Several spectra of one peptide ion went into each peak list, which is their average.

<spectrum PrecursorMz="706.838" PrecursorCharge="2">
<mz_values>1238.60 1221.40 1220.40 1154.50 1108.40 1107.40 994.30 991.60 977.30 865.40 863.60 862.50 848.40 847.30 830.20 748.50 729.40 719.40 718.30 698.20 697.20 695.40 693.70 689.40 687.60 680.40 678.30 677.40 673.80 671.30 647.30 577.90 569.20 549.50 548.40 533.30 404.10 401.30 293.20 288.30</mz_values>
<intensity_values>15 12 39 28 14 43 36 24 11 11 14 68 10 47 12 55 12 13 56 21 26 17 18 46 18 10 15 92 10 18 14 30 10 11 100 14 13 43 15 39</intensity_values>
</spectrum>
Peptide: EEYENAEFLLR
Confidence: 99%
Next best: none
Mods: none; Formula: C63H93N15O22; Share of listed intensity explained: 65%; Backbone bonds with an ion: 9 of 10; From protein: 1,3-beta-glucan synthase component bgs4 (bgs4, O74475); Stretches of unproven order: none
Fragment matches: 288.30 y2, 401.30 y3, 548.40 y4, 677.40 y5, 748.50 y6, 862.50 y7, 991.60 y8, 1154.50 y9, 577.90 y9++, 865.40 b7, 1238.60 b10, 404.10 b3-H2O, 533.30 b4-H2O, 647.30 b5-H2O, 718.30 b6-H2O, 847.30 b7-H2O, 549.50 y4 M+1, 678.30 y5 M+1, 719.40 b6-H2O M+1, 848.40 b7-H2O M+1, 863.60 y7 M+1

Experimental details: The biological material was derived from Schizosaccharomyces pombe. Tandem mass spectra were obtained by CID. The fragment scans are low resolution (about ±0.5 m/z).